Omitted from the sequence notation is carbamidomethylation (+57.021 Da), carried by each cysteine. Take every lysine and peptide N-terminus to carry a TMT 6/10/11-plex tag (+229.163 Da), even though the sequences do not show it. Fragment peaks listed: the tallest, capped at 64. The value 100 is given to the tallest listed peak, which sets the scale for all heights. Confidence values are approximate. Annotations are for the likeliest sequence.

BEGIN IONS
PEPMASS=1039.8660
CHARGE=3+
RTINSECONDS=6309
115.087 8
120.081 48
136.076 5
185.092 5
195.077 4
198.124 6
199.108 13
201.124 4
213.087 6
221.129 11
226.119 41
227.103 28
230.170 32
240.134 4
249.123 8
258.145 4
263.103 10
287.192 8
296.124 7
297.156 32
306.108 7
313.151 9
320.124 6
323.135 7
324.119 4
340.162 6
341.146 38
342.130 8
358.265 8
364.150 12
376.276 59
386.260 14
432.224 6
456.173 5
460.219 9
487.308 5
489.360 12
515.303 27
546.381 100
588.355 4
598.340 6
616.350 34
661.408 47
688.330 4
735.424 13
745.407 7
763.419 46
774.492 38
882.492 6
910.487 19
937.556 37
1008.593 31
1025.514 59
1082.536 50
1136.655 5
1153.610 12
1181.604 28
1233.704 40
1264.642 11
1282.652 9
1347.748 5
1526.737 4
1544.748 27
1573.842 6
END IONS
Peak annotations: y1 +K (376.276); y2 +L (489.360); y3 +G (546.381); y4 +D (661.408); y5 +L (774.492); y6 +Y (937.556); y7 +A (1008.593); y8 +Q (1136.655); y9 +P (1233.704); y10 +N (1347.748); y12 +PE (1573.842); b1 +G (287.192); b2 +V (386.260); b3 +E (515.303); b4 +T (616.350); b5 +F (763.419); b6 +F (910.487); b7 +D (1025.514); b8 +G (1082.536); b9 +V (1181.604); b10 +T (1282.652); b12 +FD (1544.748); b4-H2O (598.340); b5-H2O (745.407); b10-H2O (1264.642); b12-H2O (1526.737); a2 (358.265); a3 (487.308); a4 (588.355); a5 (735.424); a6 (882.492); a9 (1153.610); int. DP-CO (185.092); int. PQ-CO (198.124); int. PE-CO (199.108); int. VT (201.124); int. DP (213.087); int. TF-CO (221.129); int. PQ (226.119); int. PE (227.103); int. GVT-H2O (240.134); int. TF (249.123); int. GVT (258.145); int. FD (263.103); int. PQA (297.156); int. FDG (320.124); int. PEN-H2O (323.135); int. DPE-H2O (324.119); int. NPQ (340.162); int. PEN (341.146); int. DPE (342.130); int. TFD (364.150); int. DPEN (456.173); int. PQAY (460.219); int. PQAYLD (688.330); immonium F (120.081); immonium Y (136.076); tag ion (230.170)
Proposed peptide: GVETFFDGVTFDPENPQAYLDGLK - 99%
Calculated mass: 3116.5748 Da
Explained intensity: 96%
Cleavages seen: 21 of 23
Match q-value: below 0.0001
Protein's organism: Synechococcus elongatus
Order not shown by the fragments: F11-D12, P13-E14

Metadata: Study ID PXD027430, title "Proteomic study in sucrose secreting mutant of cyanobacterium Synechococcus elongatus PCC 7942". Taxonomy: Synechococcus elongatus PCC 7942 = FACHB-805. Conditions of this sample: strain: PCC 7942. The protease here was trypsin. The measurements were made on Q Exactive HF.